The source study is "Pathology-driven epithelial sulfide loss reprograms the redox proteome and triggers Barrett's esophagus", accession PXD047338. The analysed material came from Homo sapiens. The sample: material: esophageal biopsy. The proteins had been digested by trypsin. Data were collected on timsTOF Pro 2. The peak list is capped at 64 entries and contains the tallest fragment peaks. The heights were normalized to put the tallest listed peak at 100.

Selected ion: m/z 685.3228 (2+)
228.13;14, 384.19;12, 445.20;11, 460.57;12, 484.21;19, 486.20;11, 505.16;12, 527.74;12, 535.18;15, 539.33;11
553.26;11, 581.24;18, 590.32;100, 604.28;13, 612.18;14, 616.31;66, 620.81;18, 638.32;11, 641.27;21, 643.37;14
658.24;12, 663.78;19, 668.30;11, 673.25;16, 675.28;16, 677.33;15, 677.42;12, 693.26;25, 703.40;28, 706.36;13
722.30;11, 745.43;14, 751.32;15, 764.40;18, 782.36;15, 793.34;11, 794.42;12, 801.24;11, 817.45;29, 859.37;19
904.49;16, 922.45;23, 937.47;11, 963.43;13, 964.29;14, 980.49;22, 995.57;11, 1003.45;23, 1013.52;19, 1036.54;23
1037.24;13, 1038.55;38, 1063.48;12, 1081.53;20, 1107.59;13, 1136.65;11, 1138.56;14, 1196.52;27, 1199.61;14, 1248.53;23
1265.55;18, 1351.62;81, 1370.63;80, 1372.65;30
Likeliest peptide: SGSGTM[Dioxidation]NLGGSLTR
Assignment confidence: possible, 40%
Other possibilities: something unlisted [possible, 60%]
Assigned peaks: 535.18 b_6-H2O | 590.32 y_6 | 604.28 y_12-H2O++ | 703.40 y_7 | 817.45 y_8 | 980.49 y_9 | 1081.53 y_10 | 1138.56 y_11